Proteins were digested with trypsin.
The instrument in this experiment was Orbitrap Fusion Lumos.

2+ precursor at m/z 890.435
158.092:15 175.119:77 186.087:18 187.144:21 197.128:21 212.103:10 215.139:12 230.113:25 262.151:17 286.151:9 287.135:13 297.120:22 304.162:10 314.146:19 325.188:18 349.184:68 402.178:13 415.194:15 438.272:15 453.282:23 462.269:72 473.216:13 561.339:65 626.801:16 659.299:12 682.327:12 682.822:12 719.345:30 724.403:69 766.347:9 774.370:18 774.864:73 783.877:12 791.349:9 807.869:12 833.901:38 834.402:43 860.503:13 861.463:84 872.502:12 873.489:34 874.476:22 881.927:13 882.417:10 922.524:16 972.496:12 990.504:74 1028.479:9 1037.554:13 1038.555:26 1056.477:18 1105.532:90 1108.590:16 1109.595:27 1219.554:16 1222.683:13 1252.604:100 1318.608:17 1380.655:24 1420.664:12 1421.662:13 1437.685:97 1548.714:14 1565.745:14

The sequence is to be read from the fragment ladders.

From precursor m/z 890.435 and charge 2+, the neutral mass comes to 1778.855 Da.

Series: y; read from: C-terminus; start: water plus a proton (19.018):
y1 175.119: +156.101 = R
y2 262.151: +87.032 = S
y3 349.184: +87.033 = S
y4 462.269: +113.085 = L/I
y5 561.339: +99.070 = V
y6 724.403: +163.064 = Y
y7 861.463: +137.060 = H
y8 990.504: +129.041 = E
y9 1105.532: +115.028 = D
y10 1252.604: +147.072 = F
y11 1380.655: +128.051 = Q
y12 1437.685: +57.030 = G
y13 1565.745: +128.060 = Q
MH+ exceeds the last y ion by 214.12, corresponding to perhaps L/I + T (order unknown)

From a start of one proton (1.007), the b ions read from the N-terminal end:
b2 215.139: +214.132 = perhaps L/I + T (order unknown)
b(n) 1056.477: +841.338 = a gap of unknown composition
b(n) 1219.554: +163.077 = Y
b(n) 1318.608: +99.054 = V

These steps get as far as [214.132 Da]QGQFDEHYVLSSR, leaving the gaps open. Each L may be isoleucine.

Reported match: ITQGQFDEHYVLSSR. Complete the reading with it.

214.132 Da is IT, whose residues add up to 214.132.
Its calculated mass is 1778.859 Da, and the precursor gives 1778.855.

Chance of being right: 99%
What each peak is: [(158.092, "y(1)-NH3"), (175.119, "y(1)"), (186.087, "internal-QG"), (187.144, "a(2)"), (197.128, "b(2)-H2O"), (212.103, "internal-TQ-H2O"), (215.139, "b(2)"), (230.113, "internal-TQ"), (262.151, "y(2)"), (287.135, "internal-TQG"), (314.146, "internal-QGQ"), (325.188, "b(3)-H2O"), (349.184, "y(3)"), (415.194, "internal-TQGQ"), (462.269, "y(4)"), (561.339, "y(5)"), (626.801, "y(10)++"), (682.327, "y(11)-NH3++"), (719.345, "y(12)++"), (724.403, "y(6)"), (774.370, "y(13)-H2O++"), (774.864, "y(13)-NH3++"), (833.901, "y(14)++"), (834.402, "y(14)++ M+1"), (861.463, "y(7)"), (881.927, "precursor-NH3++"), (972.496, "y(8)-H2O"), (990.504, "y(8)"), (1028.479, "a(9)"), (1056.477, "b(9)"), (1105.532, "y(9)"), (1219.554, "b(10)"), (1252.604, "y(10)"), (1318.608, "b(11)"), (1380.655, "y(11)"), (1420.664, "y(12)-NH3"), (1421.662, "y(12)-NH3 M+1"), (1437.685, "y(12)"), (1548.714, "y(13)-NH3"), (1565.745, "y(13)")]